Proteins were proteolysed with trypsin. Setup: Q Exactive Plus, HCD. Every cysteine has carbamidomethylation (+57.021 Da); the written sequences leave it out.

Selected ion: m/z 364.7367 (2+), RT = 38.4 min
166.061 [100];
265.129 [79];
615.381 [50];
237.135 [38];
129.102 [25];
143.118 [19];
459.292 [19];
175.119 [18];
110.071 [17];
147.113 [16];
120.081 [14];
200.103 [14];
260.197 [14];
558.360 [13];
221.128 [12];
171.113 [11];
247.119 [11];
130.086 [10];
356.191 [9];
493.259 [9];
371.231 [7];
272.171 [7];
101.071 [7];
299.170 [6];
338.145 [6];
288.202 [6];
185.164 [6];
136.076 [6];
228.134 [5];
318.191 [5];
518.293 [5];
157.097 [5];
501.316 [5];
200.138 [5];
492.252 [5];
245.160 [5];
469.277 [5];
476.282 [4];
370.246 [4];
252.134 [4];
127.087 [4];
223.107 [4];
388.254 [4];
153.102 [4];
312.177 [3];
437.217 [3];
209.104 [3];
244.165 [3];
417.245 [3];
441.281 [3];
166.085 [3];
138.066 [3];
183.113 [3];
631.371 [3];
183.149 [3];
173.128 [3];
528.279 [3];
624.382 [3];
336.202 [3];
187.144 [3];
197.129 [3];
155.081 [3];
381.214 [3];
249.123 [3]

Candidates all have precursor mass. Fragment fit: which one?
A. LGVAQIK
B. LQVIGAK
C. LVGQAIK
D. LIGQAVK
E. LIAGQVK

A
How many b and y ions match? 8 for A, 4 for B, 5 for C, 2 for D and 2 for E.

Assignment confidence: high
Matched peaks: y6 = 615.38; y1-H2O = 129.10; a2 = 143.12; y4 = 459.29; y1 = 147.11; y2 = 260.20; y5 = 558.36; b2 = 171.11; y1-NH3 = 130.09; internal-GVAQ = 356.19; y3-NH3 = 371.23; immonium Q = 101.07; internal-VAQ = 299.17; internal-GVA = 228.13; b5 = 469.28; y3-H2O = 370.25; y3 = 388.25; b2-H2O = 153.10; y4-H2O = 441.28